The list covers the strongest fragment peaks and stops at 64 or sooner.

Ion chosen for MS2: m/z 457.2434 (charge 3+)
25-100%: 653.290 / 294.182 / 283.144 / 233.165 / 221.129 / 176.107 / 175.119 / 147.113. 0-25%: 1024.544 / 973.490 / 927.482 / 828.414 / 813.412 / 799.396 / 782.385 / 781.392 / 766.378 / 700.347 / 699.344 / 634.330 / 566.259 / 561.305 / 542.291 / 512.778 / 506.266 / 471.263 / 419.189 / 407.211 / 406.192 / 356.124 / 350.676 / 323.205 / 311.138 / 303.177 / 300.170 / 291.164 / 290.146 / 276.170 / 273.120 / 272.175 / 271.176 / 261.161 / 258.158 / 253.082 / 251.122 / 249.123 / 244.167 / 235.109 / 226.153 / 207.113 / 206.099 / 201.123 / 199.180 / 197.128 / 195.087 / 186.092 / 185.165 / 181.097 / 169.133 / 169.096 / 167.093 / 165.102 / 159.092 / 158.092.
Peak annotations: 147.113 y1, 294.182 y2, 221.129 y3²⁺, 561.305 y9²⁺, 512.778 y8²⁺, 1024.544 y8, 249.123 b2, 799.396 y6, 782.385 y6-NH3, 276.170 y2-H2O, 781.392 y6-H2O, 828.414 b7, 323.205 internal PPK, 542.291 y4, 927.482 y7
Candidates:
#1 FTPPKQETFFK (99%)
Modified residues: none | Molecular formula: C67H96N14O17 | Precursor error: +0.4 ppm | Bond coverage: 8 of 10 | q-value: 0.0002 | Precursor neutral mass: 1368.708 Da | Order taken from the database: F1-T2, Q6-E7

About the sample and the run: The sample under study is from Bombyx mori. Recorded for this sample: material: whole animal; time: egg, freshly laid (white); stage: egg. The digest was prepared with trypsin. These are HCD spectra acquired on Orbitrap Exploris 480.